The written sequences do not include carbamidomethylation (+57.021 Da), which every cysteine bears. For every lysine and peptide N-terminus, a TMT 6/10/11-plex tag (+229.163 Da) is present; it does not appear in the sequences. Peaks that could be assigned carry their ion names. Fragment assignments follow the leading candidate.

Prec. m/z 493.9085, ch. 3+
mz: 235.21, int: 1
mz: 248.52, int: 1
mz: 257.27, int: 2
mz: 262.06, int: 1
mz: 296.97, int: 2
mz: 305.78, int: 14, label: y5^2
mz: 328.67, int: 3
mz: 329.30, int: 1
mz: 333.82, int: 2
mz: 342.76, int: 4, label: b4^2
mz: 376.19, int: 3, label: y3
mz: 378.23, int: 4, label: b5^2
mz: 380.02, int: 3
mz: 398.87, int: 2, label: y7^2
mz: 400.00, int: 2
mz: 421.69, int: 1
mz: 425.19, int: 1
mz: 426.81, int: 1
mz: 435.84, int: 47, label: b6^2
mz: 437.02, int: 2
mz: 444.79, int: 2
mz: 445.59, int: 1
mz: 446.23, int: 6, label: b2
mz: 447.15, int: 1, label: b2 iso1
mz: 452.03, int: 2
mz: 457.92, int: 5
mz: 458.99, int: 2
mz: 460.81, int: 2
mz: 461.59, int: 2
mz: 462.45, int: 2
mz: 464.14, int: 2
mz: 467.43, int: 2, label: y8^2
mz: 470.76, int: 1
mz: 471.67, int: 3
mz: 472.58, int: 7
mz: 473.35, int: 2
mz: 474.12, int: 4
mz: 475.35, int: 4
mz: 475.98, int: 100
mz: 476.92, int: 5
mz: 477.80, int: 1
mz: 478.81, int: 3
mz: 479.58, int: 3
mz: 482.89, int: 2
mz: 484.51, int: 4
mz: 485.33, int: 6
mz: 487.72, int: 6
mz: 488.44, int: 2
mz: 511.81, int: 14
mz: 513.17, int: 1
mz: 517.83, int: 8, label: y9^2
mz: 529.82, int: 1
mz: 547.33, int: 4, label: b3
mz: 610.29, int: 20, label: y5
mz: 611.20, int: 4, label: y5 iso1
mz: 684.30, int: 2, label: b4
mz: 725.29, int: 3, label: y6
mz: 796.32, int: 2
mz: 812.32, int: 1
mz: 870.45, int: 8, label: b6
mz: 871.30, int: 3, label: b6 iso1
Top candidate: SETHADPHNSR (confident, 99%)
Molecular formula: C57[13C]4H95N20[15N]O22 | Monoisotopic mass: 1478.7065 Da | Matched intensity: 39% | Backbone bonds with an ion: 6 of 10 | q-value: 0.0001 | Order not shown by the fragments: S1-E2, P7-H8, N9-R11

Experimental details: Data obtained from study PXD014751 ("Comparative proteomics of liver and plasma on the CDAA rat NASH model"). Source species: Rattus norvegicus. Enzymatic digestion was performed using trypsin. The instrument in this experiment was Orbitrap Fusion Lumos; ions were fragmented by CID. Fragment m/z values are accurate only to about 0.5.